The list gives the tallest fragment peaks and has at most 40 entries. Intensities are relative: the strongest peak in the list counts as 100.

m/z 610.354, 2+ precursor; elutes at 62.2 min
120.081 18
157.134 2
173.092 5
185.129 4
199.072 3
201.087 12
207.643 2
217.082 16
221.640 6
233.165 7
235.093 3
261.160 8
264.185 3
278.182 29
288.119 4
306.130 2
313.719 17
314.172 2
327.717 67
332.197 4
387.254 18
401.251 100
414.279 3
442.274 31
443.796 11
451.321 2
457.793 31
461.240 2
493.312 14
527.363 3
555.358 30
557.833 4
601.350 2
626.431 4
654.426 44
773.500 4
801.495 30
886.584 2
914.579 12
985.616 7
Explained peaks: 120.081 imm(F), 157.134 int. LA-CO, 173.092 int. AE-CO, 185.129 int. LA, 201.087 int. AE, 217.082 y2-H2O, 233.165 int. FL-CO, 235.093 y2, 261.160 int. FL, 288.119 y3-H2O, 306.130 y3, 314.172 int. LAE, 332.197 int. FLA, 401.251 b4^2, 414.279 a1, 442.274 b1, 457.793 b5^2, 461.240 int. FLAE, 493.312 b6^2, 527.363 a2, 555.358 b2, 557.833 b7^2, 601.350 prec-H2O^2, 626.431 a3, 654.426 b3, 773.500 a4, 801.495 b4, 886.584 a5, 914.579 b5, 985.616 b6
Ranking:
  [+304.2071]-HLVFLAES (99%)
Calculated mass: 1218.6933 Da
Source protein: FAST kinase domain-containing protein 4 (Tbrg4, Q91YM4)
Position in protein: 181-188
Measured neutral mass: 1218.693 Da
Residues the ladder does not order: none

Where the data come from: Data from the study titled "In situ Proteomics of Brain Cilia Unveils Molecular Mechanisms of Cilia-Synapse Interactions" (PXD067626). The sample comes from Mus musculus. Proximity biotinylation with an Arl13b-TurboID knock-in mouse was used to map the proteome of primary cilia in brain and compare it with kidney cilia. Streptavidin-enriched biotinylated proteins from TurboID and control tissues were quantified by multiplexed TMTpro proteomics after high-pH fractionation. Recorded for this sample: extract: streptavidin-enriched biotinylated proteins; fraction: fraction 7. The proteins were cleaved with trypsin. Acquired with HCD fragmentation.